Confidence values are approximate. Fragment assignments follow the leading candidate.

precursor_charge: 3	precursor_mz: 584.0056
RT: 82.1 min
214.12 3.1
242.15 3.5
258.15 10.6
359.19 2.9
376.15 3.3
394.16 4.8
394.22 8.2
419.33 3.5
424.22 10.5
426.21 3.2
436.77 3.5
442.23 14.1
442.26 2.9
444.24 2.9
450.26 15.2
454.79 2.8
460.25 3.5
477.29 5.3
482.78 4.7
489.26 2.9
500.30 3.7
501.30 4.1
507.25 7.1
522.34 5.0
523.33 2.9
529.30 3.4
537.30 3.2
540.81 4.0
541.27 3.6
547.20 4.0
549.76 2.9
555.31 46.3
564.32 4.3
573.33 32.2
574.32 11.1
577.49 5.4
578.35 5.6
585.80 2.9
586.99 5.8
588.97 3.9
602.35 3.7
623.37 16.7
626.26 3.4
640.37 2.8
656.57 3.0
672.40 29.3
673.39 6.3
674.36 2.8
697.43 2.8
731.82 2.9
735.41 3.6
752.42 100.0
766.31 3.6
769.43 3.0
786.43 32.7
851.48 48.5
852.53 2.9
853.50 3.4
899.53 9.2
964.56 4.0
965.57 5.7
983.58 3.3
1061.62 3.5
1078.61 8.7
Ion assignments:
- 522.34: y4+
- 623.37: y5+ +T
- 752.42: y6+ +E
- 851.48: y7+ +V
- 964.56: y8+ +L
- 482.78: y8++
- 1078.61: y9+ +N
- 258.15: b2+ +(+57.02)-TV
- 359.19: b3+ +T
- 460.25: b4+ +T
- 573.33: b5+ +L
- 672.40: b6+ +V
- 786.43: b7+ +N
- 899.53: b8+ +L
- 442.23: b4-H2O+
- 555.31: b5-H2O+
- 214.12: internal-VN
- 376.15: internal-ETY-H2O
- 394.16: internal-ETY
First choice: (+57.02)-TVTTLVNLVETYIVK (more likely than not, 70%) or something unlisted (less likely, 30%)
Measured neutral mass: 1748.995 Da

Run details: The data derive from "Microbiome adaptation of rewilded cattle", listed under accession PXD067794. The origin of the sample is Bos taurus. The sample: material: feces; setting: rewilded free-ranging herd, forest and coastal foraging; extract: microbial cell protein, in-gel tryptic digest. The digestion used trypsin. MS instrument: timsTOF Pro.